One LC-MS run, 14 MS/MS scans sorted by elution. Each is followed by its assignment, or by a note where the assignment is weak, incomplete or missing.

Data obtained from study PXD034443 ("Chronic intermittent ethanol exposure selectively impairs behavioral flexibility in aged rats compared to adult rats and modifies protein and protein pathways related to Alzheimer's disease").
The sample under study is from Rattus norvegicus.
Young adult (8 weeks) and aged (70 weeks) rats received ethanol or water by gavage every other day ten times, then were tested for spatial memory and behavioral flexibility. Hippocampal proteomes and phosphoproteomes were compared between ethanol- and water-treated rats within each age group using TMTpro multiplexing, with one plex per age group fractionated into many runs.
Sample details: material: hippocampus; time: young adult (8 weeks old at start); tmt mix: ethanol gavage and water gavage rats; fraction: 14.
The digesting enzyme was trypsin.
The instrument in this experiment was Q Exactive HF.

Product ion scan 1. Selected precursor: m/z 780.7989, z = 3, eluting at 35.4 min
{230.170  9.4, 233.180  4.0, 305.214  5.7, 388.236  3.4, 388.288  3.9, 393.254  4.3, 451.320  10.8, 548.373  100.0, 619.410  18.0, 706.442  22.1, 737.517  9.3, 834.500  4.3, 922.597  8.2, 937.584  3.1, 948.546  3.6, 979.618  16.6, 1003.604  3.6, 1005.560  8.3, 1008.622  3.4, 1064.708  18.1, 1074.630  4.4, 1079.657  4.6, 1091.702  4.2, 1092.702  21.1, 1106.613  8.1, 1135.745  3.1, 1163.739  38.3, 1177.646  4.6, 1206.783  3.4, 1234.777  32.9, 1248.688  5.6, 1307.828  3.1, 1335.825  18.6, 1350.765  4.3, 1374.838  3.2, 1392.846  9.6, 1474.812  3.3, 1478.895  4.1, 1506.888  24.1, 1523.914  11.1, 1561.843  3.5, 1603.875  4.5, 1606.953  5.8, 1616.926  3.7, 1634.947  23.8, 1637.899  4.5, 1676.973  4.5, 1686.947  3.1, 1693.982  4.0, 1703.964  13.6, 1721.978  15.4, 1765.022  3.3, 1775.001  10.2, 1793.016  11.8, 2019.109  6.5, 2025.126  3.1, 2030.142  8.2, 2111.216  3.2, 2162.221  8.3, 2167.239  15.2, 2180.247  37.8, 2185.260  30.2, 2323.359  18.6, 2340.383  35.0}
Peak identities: 305.214 intact tag; 451.320 y1+; 548.373 y2+; 619.410 y3+; 706.442 y4+; 737.517 b1+; 834.500 y5+; 922.597 b3+; 948.546 y6+; 979.618 b4+; 1005.560 y7+; 1064.708 a5+; 1092.702 b5+; 1106.613 y8+; 1135.745 a6+; 1163.739 b6+; 1177.646 y9+; 1206.783 a7+; 1234.777 b7+; 1248.688 y10+; 1307.828 a8+; 1335.825 b8+; 1374.838 b9-H2O+; 1392.846 b9+; 1478.895 a10+; 1506.888 b10+; 1603.875 y14+; 1606.953 a11+; 1616.926 b11-H2O+; 1634.947 b11+; 1693.982 a12+; 1703.964 b12-H2O+; 1721.978 b12+; 1765.022 a13+; 1775.001 b13-H2O+; 1793.016 b13+; 2340.383 prec+
Peptide call: [+304.2071]-K[+304.2071]GQGIAATGNQSAPK[+304.2071]
Posterior probability: 0.99
Share of listed intensity explained: 71%
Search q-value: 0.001
Stretches of unproven order: G2-Q3

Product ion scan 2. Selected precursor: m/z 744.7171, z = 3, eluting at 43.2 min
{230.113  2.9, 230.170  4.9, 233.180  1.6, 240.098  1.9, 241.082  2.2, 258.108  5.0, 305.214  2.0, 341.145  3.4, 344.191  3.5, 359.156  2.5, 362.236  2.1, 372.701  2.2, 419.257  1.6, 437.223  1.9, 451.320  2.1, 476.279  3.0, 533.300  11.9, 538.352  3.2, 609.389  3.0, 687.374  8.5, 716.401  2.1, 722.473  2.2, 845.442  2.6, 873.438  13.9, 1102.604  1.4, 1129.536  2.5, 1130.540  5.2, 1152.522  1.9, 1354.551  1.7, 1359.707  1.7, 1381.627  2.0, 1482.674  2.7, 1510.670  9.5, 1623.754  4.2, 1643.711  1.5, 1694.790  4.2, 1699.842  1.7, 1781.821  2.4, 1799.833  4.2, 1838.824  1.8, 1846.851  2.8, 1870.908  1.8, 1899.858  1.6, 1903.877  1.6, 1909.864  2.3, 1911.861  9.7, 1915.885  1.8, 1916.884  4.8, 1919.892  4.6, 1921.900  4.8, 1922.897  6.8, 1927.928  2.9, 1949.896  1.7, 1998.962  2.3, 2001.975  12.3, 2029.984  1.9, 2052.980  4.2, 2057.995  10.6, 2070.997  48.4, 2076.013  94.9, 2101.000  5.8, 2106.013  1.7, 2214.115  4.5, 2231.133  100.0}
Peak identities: 305.214 intact tag; 362.236 b1+; 419.257 b2+; 451.320 y1+; 476.279 b3+; 533.300 b4+; 538.352 y2+; 609.389 y3+; 687.374 b6+; 722.473 y4+; 845.442 a8+; 873.438 b8+; 1152.522 b10+; 1359.707 y9+; 1381.627 b12+; 1482.674 a13+; 1510.670 b13+; 1623.754 b14+; 1694.790 b15+; 1699.842 y13+; 1781.821 b16+; 1870.908 y16+
Peptide call: [+304.2071]-GGGGPGGEQETQELASK[+304.2071] + a sodium ion in place of a proton (+21.982 Da) (site open)
Posterior probability: 0.90

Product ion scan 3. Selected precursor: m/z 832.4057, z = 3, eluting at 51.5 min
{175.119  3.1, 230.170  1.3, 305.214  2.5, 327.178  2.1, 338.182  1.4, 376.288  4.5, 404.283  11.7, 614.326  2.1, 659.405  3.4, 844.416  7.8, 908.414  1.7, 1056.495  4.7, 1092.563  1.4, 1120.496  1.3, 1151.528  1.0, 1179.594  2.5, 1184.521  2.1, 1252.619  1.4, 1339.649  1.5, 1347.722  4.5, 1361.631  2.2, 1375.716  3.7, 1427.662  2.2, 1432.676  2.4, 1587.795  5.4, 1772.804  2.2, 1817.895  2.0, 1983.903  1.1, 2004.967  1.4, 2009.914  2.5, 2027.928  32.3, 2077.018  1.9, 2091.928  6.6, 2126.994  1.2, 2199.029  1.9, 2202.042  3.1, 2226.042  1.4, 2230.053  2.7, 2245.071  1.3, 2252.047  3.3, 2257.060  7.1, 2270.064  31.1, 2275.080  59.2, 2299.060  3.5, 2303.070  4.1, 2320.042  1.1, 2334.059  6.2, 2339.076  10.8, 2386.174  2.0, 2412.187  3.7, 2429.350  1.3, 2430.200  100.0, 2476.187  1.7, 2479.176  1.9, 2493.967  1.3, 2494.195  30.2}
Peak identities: 175.119 y1+; 305.214 intact tag; 376.288 a1+; 404.283 b1+; 614.326 y6-CH4SO+; 659.405 b4+; 844.416 y8-CH4SO+; 908.414 y8+; 1056.495 y10-CH4SO+; 1092.563 b8+; 1120.496 y10+; 1179.594 b9+; 1252.619 y12-CH4SO+; 1339.649 y13-CH4SO+; 1347.722 a11+; 1375.716 b11+; 1587.795 b13+; 1772.804 y17-CH4SO+; 1817.895 b15+; 2027.928 y20-CH4SO+; 2077.018 b18+; 2091.928 y20+; 2303.070 b20-H2O+
Peptide call: [+304.2071]-VPSAPGQESPVPDTESTAPM[+15.9949]R with a sodium ion in place of a proton (+21.982 Da); the site is not settled
Posterior probability: 0.40
Alternatives: something unlisted (0.60)

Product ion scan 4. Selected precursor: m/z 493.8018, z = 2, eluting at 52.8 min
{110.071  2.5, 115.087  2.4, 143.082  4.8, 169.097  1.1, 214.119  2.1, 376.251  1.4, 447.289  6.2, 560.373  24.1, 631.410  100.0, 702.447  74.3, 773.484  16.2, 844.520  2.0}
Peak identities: 115.087 a2+; 143.082 b2+; 844.520 y5+
Peptide call: AAPAQPK[+304.2071]
Posterior probability: 0.25
Alternatives: AAAPQPK[+304.2071] (0.15); something unlisted (0.60)
These differ by one swap of neighbours.

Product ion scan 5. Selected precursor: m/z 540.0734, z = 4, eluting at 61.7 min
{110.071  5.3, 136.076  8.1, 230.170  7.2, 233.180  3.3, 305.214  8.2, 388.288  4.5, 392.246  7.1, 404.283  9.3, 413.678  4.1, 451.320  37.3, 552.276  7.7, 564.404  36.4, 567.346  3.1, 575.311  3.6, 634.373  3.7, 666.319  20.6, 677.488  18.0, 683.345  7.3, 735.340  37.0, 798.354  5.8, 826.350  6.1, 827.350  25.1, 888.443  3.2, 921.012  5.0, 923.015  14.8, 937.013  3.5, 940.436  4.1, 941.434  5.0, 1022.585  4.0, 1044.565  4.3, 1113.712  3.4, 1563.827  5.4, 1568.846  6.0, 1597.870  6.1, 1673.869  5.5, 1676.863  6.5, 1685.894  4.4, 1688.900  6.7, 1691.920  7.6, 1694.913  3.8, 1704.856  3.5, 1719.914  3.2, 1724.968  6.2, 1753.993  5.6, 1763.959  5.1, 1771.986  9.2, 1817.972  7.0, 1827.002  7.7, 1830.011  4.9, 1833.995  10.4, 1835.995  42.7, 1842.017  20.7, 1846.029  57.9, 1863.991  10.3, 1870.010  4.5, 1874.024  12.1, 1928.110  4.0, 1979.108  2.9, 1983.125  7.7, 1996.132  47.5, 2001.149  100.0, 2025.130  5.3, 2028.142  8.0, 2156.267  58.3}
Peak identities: -
Peptide call: no confident match

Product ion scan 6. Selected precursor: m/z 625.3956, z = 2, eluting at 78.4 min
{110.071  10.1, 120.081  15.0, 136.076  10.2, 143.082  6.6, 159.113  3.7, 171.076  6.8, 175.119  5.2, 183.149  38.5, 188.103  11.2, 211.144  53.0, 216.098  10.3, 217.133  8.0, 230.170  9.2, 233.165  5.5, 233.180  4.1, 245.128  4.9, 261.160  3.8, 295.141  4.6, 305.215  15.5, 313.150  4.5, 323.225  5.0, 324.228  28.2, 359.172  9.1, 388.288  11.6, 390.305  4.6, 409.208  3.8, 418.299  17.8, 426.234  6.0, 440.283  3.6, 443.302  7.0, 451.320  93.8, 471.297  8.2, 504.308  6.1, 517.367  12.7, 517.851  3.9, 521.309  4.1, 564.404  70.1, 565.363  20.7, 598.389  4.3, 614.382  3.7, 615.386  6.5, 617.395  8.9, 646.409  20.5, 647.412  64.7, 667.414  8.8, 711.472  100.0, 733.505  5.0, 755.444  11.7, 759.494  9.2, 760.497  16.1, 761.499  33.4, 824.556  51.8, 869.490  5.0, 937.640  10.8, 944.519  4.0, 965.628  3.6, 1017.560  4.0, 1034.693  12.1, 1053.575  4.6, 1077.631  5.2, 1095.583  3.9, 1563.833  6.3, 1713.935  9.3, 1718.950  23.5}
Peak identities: 120.081 imm F; 183.149 internal-PL-CO; 188.103 a2+; 211.144 internal-PL; 216.098 b2+; 233.165 internal-LF-CO; 261.160 internal-LF; 295.141 b3-H2O+; 305.215 intact tag; 313.150 b3+; 324.228 internal-PLL; 409.208 b4-NH3+; 426.234 b4+; 451.320 y1+; 471.297 internal-PLLF; 517.851 y6++; 521.309 b5-H2O+; 564.404 y2+; 711.472 y3+; 824.556 y4+; 937.640 y5+; 1034.693 y6+
Peptide call: NTPLLFLK[+304.2071]
Posterior probability: 0.99
Share of listed intensity explained: 56%
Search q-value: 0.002
Stretches of unproven order: N1-T2

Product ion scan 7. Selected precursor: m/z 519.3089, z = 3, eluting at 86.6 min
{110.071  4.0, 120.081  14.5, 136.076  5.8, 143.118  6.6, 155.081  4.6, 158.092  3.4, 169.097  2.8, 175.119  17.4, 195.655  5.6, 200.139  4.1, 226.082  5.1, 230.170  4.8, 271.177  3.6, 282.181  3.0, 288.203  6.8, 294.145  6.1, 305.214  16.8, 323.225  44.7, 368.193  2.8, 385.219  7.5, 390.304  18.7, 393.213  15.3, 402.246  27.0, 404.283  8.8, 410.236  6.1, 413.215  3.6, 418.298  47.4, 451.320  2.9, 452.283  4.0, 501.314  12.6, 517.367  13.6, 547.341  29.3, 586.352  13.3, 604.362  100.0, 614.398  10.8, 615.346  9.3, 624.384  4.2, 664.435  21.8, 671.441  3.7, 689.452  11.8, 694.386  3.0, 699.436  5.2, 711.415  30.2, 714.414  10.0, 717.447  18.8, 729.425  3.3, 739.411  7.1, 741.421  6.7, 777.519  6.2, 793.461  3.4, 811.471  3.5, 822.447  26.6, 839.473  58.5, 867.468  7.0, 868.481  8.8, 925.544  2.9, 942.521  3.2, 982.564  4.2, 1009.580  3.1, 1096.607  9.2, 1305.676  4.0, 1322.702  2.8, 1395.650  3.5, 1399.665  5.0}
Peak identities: 158.092 y1-NH3+; 175.119 y1+; 226.082 internal-QN[-17.0265]; 271.177 y2-NH3+; 288.203 y2+; 305.214 intact tag; 385.219 y3-NH3+; 390.304 a1+; 402.246 y3+; 418.298 b1+; 501.314 y4+; 547.341 b2+; 586.352 b3-H2O+; 604.362 b3+; 614.398 y5+; 689.452 a4+; 694.386 y6-NH3+; 699.436 b4-H2O+; 711.415 y6+; 717.447 b4+; 822.447 y7-NH3+; 839.473 y7+; 942.521 b6+; 1009.580 y9+
Peptide call: [+304.2071]-IEGLQN[-17.0265]LVNLR
Posterior probability: 0.75
Alternatives: something unlisted (0.25)

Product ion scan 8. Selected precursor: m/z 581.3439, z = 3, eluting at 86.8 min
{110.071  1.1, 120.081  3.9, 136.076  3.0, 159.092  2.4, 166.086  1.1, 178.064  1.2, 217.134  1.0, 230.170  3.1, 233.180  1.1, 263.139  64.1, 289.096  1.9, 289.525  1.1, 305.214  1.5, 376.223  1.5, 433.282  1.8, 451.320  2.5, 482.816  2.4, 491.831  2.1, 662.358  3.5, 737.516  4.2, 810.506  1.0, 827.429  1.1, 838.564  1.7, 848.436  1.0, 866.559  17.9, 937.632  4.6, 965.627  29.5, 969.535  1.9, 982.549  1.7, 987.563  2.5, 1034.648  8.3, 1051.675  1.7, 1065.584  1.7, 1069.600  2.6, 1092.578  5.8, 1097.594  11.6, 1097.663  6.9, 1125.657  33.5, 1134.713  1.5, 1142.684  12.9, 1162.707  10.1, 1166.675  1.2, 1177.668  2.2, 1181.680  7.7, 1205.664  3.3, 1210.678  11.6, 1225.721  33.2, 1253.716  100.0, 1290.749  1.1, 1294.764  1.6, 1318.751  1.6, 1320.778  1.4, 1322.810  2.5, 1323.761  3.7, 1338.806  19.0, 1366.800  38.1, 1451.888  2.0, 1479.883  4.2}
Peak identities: 120.081 imm F; 166.086 y1+; 263.139 y2+; 289.096 internal-C[+57.0215]Q; 305.214 intact tag; 376.223 y3+; 737.516 b1+; 838.564 a2+; 866.559 b2+; 937.632 a3+; 965.627 b3+; 1097.663 a4+; 1125.657 b4+; 1225.721 a5+; 1253.716 b5+; 1338.806 a6+; 1366.800 b6+; 1451.888 a7+; 1479.883 b7+
Peptide call: [+304.2071]-K[+304.2071]EVC[+57.0215]QLLPF
Posterior probability: 0.99
Share of listed intensity explained: 74%
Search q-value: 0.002
Peptide ends: one end was not made by the enzyme
Stretches of unproven order: none

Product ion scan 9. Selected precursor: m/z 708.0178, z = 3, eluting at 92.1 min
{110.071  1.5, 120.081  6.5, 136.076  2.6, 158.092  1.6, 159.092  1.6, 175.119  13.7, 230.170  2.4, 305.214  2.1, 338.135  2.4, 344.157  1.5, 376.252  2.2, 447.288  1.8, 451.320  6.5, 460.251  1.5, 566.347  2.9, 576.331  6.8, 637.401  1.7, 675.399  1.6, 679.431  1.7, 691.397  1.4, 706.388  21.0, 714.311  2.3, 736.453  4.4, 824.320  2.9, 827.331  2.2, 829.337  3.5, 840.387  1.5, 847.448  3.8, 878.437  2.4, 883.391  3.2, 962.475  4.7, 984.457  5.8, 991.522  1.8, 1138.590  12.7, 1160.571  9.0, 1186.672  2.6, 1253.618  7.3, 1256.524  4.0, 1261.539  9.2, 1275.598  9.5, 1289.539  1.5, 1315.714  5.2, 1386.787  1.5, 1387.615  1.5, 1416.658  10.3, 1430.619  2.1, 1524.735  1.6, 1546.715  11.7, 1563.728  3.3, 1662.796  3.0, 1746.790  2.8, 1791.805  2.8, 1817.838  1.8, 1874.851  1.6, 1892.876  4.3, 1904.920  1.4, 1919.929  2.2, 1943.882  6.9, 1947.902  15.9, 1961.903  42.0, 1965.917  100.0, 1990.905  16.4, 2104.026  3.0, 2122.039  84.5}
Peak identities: 120.081 imm F; 158.092 y1-NH3+; 175.119 y1+; 305.214 intact tag; 344.157 y3-NH3+; 376.252 b1+; 447.288 b2+; 460.251 y4+; 576.331 b3+; 675.399 b4+; 706.388 y6+; 847.448 b6+; 878.437 y8+; 984.457 b7+; 991.522 y9+; 1138.590 y10+; 1275.598 y11+; 1416.658 b11+; 1430.619 y13-NH3+; 1546.715 y14+; 1563.728 b12+; 1662.796 b13+; 1746.790 y16+; 2122.039 prec+
Peptide call: [+304.2071]-AAEVGDDFLGDFVVGER with a sodium ion in place of a proton (+21.982 Da); the site is not settled
Posterior probability: 0.90

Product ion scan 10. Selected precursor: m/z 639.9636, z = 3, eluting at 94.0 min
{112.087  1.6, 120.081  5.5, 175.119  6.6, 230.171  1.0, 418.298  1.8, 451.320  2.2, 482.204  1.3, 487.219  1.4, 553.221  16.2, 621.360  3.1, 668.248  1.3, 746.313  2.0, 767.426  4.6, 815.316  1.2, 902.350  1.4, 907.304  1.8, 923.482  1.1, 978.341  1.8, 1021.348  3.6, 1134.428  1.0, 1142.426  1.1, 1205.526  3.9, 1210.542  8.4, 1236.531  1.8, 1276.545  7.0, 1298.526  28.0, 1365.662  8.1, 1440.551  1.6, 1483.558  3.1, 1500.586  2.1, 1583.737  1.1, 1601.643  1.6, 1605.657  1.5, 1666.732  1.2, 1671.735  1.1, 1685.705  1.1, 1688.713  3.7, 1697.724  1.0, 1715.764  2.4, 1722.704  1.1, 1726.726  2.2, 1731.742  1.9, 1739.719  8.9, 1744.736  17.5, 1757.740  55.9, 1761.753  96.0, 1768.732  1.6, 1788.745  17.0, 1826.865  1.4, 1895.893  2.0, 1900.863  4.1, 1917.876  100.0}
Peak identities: 112.087 imm R-NH3; 120.081 imm F; 175.119 y1+; 418.298 b1+; 553.221 y4+; 668.248 y5+; 815.316 y6+; 902.350 y7+; 1276.545 y10+; 1365.662 b9+; 1483.558 y12-NH3+; 1500.586 y12+; 1583.737 b11+; 1726.726 b12-NH3+; 1917.876 prec+
Peptide call: [+304.2071]-ISDFLNSFDMSC[+57.0215]R + a sodium ion in place of a proton (+21.982 Da) (site open)
Posterior probability: 0.40
Alternatives: something unlisted (0.60)

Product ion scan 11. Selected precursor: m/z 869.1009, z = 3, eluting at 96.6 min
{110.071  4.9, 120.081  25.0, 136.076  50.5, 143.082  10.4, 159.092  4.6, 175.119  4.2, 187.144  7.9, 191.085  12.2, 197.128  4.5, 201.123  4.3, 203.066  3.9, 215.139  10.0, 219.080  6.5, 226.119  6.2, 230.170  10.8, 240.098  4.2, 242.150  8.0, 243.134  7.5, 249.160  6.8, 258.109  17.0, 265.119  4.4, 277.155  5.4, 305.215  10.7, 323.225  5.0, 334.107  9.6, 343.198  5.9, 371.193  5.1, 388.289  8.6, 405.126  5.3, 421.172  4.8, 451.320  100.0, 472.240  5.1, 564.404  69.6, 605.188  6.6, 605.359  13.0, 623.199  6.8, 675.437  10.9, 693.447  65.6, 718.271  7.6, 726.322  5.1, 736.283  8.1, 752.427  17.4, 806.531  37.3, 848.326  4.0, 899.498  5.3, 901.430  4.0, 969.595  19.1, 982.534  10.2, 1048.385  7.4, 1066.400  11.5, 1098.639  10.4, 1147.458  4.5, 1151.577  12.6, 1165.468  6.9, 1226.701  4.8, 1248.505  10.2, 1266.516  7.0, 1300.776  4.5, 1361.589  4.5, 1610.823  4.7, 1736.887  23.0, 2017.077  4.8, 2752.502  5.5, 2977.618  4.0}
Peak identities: 136.076 imm Y; 187.144 internal-TL-CO; 191.085 a2+; 197.128 internal-TL-H2O; 201.123 internal-LS; 203.066 internal-DS; 215.139 internal-TL; 219.080 b2+; 240.098 internal-QE-H2O; 242.150 internal-LQ; 243.134 internal-LE; 249.160 internal-YL-CO; 258.109 internal-QE; 277.155 internal-YL; 305.215 intact tag; 334.107 b3+; 343.198 internal-TLQ; 371.193 internal-LQE; 405.126 internal-DSSD; 421.172 internal-QEY; 451.320 y1+; 472.240 internal-TLQE; 564.404 y2+; 605.188 b6-H2O+; 623.199 b6+; 675.437 y3-H2O+; 693.447 y3+; 718.271 b7-H2O+; 736.283 b7+; 806.531 y4+; 969.595 y5+; 1048.385 b11-H2O+; 1066.400 b11+; 1098.639 y6+; 1147.458 b12-H2O+; 1165.468 b12+; 1226.701 y7+; 1248.505 b13-H2O+; 1266.516 b13+; 1361.589 b14-H2O+
Peptide call: SMDSSDLSDGAVTLQEYLELK[+304.2071]
Posterior probability: 0.99
Share of listed intensity explained: 75%
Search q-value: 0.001
Stretches of unproven order: S1-M2, S4-D6, S8-A11

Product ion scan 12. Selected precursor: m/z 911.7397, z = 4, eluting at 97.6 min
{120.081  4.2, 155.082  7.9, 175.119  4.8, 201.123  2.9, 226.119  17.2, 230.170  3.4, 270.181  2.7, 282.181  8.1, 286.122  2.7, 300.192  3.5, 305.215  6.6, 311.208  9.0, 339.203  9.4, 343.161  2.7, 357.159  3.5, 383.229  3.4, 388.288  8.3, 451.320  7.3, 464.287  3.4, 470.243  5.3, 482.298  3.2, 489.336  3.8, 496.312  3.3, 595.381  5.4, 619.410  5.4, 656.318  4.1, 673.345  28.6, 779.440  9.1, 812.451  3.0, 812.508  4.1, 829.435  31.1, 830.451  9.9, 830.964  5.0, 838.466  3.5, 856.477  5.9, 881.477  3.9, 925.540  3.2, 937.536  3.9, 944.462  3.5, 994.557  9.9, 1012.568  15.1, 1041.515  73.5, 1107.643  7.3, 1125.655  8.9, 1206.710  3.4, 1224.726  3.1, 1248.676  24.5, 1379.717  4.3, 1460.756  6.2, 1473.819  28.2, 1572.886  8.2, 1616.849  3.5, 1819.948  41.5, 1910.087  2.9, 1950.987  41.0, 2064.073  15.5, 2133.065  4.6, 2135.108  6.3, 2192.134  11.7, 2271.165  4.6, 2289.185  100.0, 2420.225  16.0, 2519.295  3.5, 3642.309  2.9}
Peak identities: 155.082 internal-PG; 175.119 y1+; 201.123 b2+; 226.119 internal-PQ; 270.181 internal-VGL; 282.181 b3-H2O+; 286.122 internal-MPG; 300.192 b3+; 305.215 intact tag; 339.203 internal-PQL; 343.161 internal-VQD; 357.159 internal-MPGA; 470.243 internal-PGAIM; 496.312 b5-H2O+; 595.381 b6-H2O+; 619.410 internal-SVK[+304.2071]; 656.318 y5-NH3+; 673.345 y5+; 779.440 internal-C[+57.0215]SVK[+304.2071]; 829.435 y7+; 838.466 b8-H2O+; 856.477 b8+; 937.536 b9-H2O+; 944.462 y8+; 994.557 b10-H2O+; 1012.568 b10+; 1041.515 y9+; 1107.643 b11-H2O+; 1125.655 b11+; 1206.710 b12-H2O+; 1224.726 b12+; 1473.819 y10+; 1572.886 y11+; 1819.948 y13+; 1950.987 y14+; 2064.073 y15+; 2135.108 y16+; 2192.134 y17+; 2271.165 y18-H2O+; 2289.185 y18+; 2420.225 y19+; 2519.295 y20+
Peptide call: LSVLTVQDVGLVMPGAIMC[+57.0215]SVK[+304.2071]PDGVPQLC[+57.0215]R
Posterior probability: 0.99
Share of listed intensity explained: 82%
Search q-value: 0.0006
Stretches of unproven order: L1-S2, L4-D8, V9-G10, C19-S20, G25-V26, P27-C30

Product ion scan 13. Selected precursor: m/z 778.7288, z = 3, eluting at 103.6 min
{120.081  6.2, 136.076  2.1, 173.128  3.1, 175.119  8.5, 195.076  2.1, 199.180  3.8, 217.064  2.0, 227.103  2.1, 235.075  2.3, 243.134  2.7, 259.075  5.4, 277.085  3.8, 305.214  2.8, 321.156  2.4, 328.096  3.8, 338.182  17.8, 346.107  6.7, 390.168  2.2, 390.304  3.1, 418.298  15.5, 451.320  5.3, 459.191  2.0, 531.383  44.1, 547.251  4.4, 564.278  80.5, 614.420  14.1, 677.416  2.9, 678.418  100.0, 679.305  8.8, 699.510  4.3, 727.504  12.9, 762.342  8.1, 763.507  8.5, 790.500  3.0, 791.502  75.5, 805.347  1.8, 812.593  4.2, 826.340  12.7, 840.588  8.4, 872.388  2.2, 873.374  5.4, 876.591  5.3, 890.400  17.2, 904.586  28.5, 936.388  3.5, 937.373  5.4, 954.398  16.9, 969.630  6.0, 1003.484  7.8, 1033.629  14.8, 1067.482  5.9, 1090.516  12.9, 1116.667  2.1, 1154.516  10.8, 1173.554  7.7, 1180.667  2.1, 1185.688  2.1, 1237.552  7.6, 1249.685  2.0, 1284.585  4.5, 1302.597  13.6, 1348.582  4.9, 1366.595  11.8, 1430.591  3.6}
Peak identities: 136.076 imm Y; 175.119 y1+; 305.214 intact tag; 321.156 y2-NH3+; 338.182 y2+; 390.168 internal-PEY; 390.304 a1+; 418.298 b1+; 531.383 b2+; 547.251 y4-NH3+; 564.278 y4+; 679.305 y5+; 762.342 y6-CH4SO+; 826.340 y6+; 890.400 y7-CH4SO+; 936.388 y7-H2O+; 937.373 y7-NH3+; 954.398 y7+; 1003.484 y8-CH4SO+; 1067.482 y8+; 1090.516 y9-CH4SO+; 1154.516 y9+; 1180.667 b7+; 1249.685 b8-H2O+
Peptide call: [+304.2071]-LLMLIEM[+31.9898]SLQM[+15.9949]DPEYR
Posterior probability: 0.45
Alternatives: [+304.2071]-LLM[+31.9898]LIEMSLQM[+15.9949]DPEYR (0.40)
Positional isomers that this scan does not fully resolve.

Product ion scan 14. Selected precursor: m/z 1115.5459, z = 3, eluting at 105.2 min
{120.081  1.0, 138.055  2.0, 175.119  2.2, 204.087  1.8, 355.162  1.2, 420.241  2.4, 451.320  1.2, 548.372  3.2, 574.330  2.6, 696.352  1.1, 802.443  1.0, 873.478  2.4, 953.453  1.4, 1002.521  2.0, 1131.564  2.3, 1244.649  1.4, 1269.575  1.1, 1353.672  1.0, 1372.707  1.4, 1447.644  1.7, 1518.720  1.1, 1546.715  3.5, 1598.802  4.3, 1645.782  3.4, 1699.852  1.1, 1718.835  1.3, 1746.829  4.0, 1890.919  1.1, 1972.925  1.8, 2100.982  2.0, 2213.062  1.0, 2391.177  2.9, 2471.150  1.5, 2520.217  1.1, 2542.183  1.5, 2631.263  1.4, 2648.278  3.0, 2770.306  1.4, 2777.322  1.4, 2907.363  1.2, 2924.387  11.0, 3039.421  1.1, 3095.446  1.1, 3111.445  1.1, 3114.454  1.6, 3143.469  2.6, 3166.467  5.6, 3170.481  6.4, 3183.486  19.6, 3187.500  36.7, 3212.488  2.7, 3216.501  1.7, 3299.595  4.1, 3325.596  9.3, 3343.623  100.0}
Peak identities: -
Peptide call: none found